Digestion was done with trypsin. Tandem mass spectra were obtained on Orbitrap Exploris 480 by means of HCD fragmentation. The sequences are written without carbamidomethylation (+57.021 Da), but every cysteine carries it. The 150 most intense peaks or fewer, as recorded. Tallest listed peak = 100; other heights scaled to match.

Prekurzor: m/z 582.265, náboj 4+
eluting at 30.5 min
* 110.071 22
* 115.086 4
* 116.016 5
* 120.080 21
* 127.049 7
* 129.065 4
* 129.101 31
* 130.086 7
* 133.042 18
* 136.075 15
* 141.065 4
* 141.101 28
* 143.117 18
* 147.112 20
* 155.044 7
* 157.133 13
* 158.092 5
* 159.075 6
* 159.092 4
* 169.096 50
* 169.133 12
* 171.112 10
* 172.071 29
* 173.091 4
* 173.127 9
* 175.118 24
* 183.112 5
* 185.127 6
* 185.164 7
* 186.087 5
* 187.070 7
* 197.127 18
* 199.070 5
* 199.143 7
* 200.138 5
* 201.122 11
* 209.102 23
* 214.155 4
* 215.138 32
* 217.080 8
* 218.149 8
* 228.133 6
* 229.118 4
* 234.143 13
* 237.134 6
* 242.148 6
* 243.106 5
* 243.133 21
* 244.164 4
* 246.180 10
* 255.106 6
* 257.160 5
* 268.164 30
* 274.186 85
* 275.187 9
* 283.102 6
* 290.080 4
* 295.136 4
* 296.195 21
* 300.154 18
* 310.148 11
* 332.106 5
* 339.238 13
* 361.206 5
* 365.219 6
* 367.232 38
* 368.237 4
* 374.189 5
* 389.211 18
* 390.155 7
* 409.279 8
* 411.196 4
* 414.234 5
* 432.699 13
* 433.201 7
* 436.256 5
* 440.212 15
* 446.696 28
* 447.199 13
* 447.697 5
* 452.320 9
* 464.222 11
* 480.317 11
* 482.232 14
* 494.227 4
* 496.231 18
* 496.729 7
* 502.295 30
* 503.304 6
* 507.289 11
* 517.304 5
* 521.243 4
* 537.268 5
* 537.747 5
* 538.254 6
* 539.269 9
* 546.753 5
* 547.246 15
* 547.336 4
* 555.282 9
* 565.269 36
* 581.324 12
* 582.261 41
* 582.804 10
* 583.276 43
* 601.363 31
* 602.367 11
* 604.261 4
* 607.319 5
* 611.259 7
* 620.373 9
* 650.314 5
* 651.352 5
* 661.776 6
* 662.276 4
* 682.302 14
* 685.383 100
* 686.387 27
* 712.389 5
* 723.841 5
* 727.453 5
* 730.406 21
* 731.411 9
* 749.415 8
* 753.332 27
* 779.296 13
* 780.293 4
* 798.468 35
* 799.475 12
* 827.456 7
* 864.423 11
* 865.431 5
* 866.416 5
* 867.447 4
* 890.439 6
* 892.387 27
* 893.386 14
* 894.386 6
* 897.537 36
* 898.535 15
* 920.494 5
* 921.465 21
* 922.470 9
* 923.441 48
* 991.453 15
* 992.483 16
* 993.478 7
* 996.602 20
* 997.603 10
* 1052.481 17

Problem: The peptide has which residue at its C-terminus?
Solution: Arginine, R.

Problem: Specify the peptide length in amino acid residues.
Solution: Peptide length = 20 residues.

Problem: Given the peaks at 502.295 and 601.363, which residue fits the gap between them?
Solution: A difference of 99.068 is observed; it matches valine (V), residue mass 99.068.

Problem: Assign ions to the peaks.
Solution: 110.071 [imm. H]; 133.042 [imm. C(cam)]; 158.092 [y1-NH3]; 175.118 [y1]; 228.133 [int(GGL)]; 237.134 [b2]; 257.160 [y2-NH3]; 274.186 [y2]; 275.187 [y2 isotope]; 332.106 [int(TDD)]; 374.189 [b3]; 389.211 [y3]; 390.155 [b7++]; 446.696 [b8++]; 447.199 [b8++ isotope]; 447.697 [b8++ 2nd isotope]; 494.227 [y8-NH3++]; 496.231 [b9++]; 496.729 [b9++ isotope]; 502.295 [y4]; 537.747 [b10-H2O++]; 538.254 [b10-H2O++ isotope]; 546.753 [b10++]; 582.261 [parent++++]; 601.363 [y5]; 602.367 [y5 isotope]; 604.261 [b11++]; 661.776 [b12++]; 662.276 [b12++ isotope]; 712.389 [y6-H2O]; 730.406 [y6]; 731.411 [y6 isotope]; 779.296 [b7]; 780.293 [b7 isotope]; 890.439 [y7]; 892.387 [b8]; 893.386 [b8 isotope]; 894.386 [b8 2nd isotope]; 991.453 [b9]

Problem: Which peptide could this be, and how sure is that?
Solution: VHHCMGGLVTDDNCEVLDVR
ID confidence: 99%

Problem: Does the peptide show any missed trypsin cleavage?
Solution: The peptide contains none.

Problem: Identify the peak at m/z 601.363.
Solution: That's y5 at m/z 601.363, in other words the last 5 residues (VLDVR), charge 1+.

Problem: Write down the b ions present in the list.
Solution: b2, b3, b7, b8, b9, b10, b11 and b12.

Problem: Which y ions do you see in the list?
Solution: y1, y2, y3, y4, y5, y6 and y7.